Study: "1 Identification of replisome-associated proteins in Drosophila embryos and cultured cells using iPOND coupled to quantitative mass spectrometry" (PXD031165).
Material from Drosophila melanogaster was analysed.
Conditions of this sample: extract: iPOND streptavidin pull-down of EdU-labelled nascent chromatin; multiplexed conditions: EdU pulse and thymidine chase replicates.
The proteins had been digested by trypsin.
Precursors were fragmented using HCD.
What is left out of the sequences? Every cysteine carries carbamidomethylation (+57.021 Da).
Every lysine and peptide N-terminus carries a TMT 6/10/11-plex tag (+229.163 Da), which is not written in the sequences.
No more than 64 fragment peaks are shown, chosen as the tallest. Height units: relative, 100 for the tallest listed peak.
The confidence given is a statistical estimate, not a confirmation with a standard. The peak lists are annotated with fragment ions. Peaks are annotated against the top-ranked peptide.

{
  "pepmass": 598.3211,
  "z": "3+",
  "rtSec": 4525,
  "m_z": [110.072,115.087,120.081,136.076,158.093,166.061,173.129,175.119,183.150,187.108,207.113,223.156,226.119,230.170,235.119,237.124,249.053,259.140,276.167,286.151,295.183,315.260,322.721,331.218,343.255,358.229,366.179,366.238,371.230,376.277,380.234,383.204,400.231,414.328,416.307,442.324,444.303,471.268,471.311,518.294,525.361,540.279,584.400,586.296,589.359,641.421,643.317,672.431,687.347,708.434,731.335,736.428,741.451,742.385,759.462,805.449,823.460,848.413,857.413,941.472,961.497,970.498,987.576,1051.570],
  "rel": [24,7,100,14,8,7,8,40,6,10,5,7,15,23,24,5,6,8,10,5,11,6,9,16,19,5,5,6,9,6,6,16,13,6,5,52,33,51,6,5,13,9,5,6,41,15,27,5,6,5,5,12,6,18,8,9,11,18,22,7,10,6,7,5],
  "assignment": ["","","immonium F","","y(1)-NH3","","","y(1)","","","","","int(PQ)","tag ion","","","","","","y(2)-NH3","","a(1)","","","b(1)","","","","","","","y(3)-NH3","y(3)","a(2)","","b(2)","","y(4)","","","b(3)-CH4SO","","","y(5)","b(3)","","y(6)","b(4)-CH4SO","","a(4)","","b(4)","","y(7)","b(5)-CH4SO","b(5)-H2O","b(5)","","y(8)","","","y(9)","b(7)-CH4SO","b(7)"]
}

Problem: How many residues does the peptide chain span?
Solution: Residues: 14.

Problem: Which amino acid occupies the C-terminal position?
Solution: The residue is arginine (R).

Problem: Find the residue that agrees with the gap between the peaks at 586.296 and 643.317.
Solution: The two peaks differ by 57.021; this matches glycine (G), residue mass 57.021.

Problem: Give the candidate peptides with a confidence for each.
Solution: LVM(ox)FSIDVGDAPQR
Estimated confidence: almost certain